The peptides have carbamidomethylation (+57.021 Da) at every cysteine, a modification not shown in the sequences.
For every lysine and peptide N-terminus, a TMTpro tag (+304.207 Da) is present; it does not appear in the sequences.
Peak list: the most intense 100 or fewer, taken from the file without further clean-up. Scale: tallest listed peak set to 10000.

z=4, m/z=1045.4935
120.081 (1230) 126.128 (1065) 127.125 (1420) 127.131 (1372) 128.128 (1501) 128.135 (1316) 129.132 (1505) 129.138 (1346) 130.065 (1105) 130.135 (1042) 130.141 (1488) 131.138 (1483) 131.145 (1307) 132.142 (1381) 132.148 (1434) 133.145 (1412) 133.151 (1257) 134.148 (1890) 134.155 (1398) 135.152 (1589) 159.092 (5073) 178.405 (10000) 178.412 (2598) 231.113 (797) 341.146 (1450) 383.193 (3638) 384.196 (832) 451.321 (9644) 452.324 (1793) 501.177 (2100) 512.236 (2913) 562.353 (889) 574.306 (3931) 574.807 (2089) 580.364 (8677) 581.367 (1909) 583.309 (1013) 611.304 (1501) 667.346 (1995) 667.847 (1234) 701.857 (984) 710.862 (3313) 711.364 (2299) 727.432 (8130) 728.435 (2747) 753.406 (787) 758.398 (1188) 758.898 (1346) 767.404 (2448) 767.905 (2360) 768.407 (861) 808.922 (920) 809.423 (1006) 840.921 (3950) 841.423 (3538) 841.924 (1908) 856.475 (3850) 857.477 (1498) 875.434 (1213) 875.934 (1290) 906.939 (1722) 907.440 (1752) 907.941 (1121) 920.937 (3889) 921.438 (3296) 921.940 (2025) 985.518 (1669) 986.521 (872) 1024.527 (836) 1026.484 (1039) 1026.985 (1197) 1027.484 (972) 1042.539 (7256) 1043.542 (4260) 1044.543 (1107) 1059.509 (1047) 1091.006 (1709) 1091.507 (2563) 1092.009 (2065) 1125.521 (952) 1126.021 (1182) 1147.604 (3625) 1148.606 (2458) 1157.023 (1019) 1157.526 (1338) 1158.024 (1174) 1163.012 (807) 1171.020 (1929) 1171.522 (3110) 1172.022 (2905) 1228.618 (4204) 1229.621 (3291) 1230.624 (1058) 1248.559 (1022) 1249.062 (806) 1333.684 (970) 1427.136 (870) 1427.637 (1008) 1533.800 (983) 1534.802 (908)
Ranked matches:
1. RVETNQDWSLM[+15.9949]CPNECPGLDEVWGEEFEK (prob. 99%)
PTMs: oxidation on M11
Monoisotopic mass: 4177.9317 Da
Mass error: +3.2 ppm
Cleavages seen: 16 of 28
Protein's organism: Homo sapiens
Neutral mass: 4177.945 Da
Order not fixed by the main ion series: R1-D7, P13-N14, P17-V22
Ion assignments: 120.081 [imm. F], 126.128 [reporter], 127.125 [reporter], 127.131 [reporter], 128.128 [reporter], 128.135 [reporter], 129.132 [reporter], 129.138 [reporter], 130.135 [reporter], 130.141 [reporter], 131.138 [reporter], 131.145 [reporter], 132.142 [reporter], 132.148 [reporter], 133.145 [reporter], 133.151 [reporter], 134.148 [reporter], 134.155 [reporter], 135.152 [reporter], 159.092 [imm. W], 341.146 [internal PNE], 383.193 [internal PGLD], 384.196 [internal PGLD iso1], 451.321 [y1], 452.324 [y1 iso1], 501.177 [internal CPNE], 512.236 [internal PGLDE], 562.353 [y2-H2O], 574.306 [b7++], 574.807 [b7++ iso1], 580.364 [y2], 581.367 [y2 iso1], 611.304 [internal PGLDEV], 667.346 [b8++], 667.847 [b8++ iso1], 701.857 [b9-H2O++], 710.862 [b9++], 711.364 [b9++ iso1], 727.432 [y3], 728.435 [y3 iso1], 758.398 [b10-H2O++], 758.898 [b10-H2O++ iso1], 767.404 [b10++], 767.905 [b10++ iso1], 768.407 [b10++ iso2], 840.921 [b11++], 841.423 [b11++ iso1], 841.924 [b11++ iso2], 856.475 [y4], 857.477 [y4 iso1], 920.937 [b12++], 921.438 [b12++ iso1], 921.940 [b12++ iso2], 985.518 [y5], 986.521 [y5 iso1], 1024.527 [y6-H2O], 1026.484 [b14++], 1026.985 [b14++ iso1], 1027.484 [b14++ iso2], 1042.539 [y6], 1043.542 [y6 iso1], 1044.543 [y6 iso2], 1091.006 [b15++], 1091.507 [b15++ iso1], 1092.009 [b15++ iso2], 1147.604 [b7], 1148.606 [b7 iso1], 1171.020 [b16++], 1171.522 [b16++ iso1], 1172.022 [b16++ iso2], 1228.618 [y7], 1229.621 [y7 iso1], 1230.624 [y7 iso2], 1333.684 [b8], 1533.800 [b10], 1534.802 [b10 iso1]

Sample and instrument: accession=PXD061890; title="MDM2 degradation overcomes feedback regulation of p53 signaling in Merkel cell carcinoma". This one is from Homo sapiens. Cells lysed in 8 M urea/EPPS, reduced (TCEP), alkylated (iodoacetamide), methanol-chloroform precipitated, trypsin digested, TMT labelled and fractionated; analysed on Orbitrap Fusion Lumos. The proteins were cleaved with trypsin. Spectra were recorded on Orbitrap Fusion Lumos using HCD fragmentation.